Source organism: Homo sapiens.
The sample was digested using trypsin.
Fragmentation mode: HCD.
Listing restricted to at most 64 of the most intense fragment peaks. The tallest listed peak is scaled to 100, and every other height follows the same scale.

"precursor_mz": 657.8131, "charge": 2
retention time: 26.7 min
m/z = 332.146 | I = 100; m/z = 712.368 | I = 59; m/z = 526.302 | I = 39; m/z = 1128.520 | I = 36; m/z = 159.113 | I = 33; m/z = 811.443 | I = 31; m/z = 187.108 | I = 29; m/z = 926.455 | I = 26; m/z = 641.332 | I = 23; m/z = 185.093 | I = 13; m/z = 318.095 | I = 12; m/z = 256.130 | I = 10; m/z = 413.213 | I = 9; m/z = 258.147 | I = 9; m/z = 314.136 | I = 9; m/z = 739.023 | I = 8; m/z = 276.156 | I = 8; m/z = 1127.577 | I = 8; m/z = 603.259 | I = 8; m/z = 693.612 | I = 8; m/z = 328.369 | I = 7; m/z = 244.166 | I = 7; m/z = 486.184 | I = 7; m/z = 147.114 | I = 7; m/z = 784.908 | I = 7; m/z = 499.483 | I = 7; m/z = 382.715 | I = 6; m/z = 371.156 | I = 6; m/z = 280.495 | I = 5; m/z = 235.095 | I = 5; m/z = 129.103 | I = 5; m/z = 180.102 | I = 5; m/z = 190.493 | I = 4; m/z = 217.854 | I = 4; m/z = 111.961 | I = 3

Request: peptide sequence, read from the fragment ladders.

Precursor neutral mass is 1313.612 Da (m/z 657.8131, charge state 2+).

y ladder as read from the C-terminus, with water plus a proton (19.018) as the base:
y1 147.114: +128.096 = K
y2 276.156: +129.042 = E
y3 413.213: +137.057 = H
y4 526.302: +113.089 = L/I
y5 641.332: +115.030 = D
y6 712.368: +71.036 = A
y7 811.443: +99.075 = V
y8 926.455: +115.012 = possibly D
y10 1128.520: +202.065 = a gap, perhaps A + M, or D + S
Last y ion to whole peptide (MH+): 186.10 = a gap, perhaps W, or S + V

Reading from the N-terminal end, the b series starts at a proton (1.007):
b2 187.108: +186.101 = a gap, perhaps S + V
b(n) 603.259: +416.151 = a gap of unknown composition

These singly charged ions give only part of the sequence: [186.101][202.065][115.012]VADLHEK. Each L may be isoleucine.

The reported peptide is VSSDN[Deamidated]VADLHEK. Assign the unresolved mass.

VS accounts for the 186.101 gap (calc. 186.100).
SD accounts for the 202.065 gap (calc. 202.059).
N[Deamidated] accounts for the 115.012 gap (calc. 115.027).
Peptide mass: 1313.610 Da (calculated).

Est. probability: 0.99
Matched peaks: y1-H2O (129.103), y1 (147.114), a2 (159.113), b2 (187.108), b3-H2O (256.130), y2-H2O (258.147), y2 (276.156), int(SDN[Deamidated]) (318.095), b4-H2O (371.156), y3 (413.213), b5-H2O (486.184), y4 (526.302), b6 (603.259), y5 (641.332), y6 (712.368), y7 (811.443), y8 (926.455), y10 (1128.520)